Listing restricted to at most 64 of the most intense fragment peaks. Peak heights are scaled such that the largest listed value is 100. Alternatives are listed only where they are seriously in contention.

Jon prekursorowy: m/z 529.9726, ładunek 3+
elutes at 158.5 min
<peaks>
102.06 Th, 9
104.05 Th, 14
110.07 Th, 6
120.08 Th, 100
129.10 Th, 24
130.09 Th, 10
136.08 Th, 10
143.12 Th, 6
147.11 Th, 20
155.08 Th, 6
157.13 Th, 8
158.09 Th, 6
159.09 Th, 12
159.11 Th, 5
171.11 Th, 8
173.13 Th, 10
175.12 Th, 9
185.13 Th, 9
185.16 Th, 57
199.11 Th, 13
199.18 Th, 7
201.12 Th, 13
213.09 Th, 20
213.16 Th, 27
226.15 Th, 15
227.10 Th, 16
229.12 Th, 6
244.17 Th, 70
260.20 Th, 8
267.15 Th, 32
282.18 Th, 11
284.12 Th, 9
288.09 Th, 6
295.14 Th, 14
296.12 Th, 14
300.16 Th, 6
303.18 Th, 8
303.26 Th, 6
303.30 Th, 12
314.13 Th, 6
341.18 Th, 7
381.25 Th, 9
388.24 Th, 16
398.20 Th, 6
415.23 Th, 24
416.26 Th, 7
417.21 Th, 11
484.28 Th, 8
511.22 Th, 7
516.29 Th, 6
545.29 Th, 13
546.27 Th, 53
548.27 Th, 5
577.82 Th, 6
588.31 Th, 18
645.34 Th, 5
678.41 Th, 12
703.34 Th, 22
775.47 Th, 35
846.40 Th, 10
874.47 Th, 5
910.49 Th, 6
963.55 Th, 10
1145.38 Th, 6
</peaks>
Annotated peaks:
147.11 y1
260.20 y2
678.41 y6
775.47 y7
388.24 y7++
963.55 y9
213.16 b2
910.49 b9
129.10 y1-H2O
130.09 y1-NH3
282.18 b3-H2O
381.25 b4-H2O
185.16 a2
296.12 internal PES-H2O
314.13 internal PES
417.21 internal PFTA
102.06 Imm-E
120.08 Imm-F
First choice: VLSVPESTPFTAVLK
Match confidence: 0.90
Lower-ranked matches: none close
Molecular formula: C74H122N16O22
Theoretical neutral mass: 1586.8920 Da
Bonds covered: 6 of 14
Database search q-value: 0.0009
Protein match: Ubiquitin-fold modifier 1 (UFM1, P61960)
Species: Homo sapiens
Stretches of unproven order: V1-L2, S3-E6, S7-T8, F10-V13

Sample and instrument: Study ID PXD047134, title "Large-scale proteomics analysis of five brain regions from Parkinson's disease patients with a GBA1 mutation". The sample derives from Homo sapiens. Sample details: material: brain tissue; clinical group: control. The proteins had been digested by trypsin. These are HCD spectra acquired on Q Exactive HF.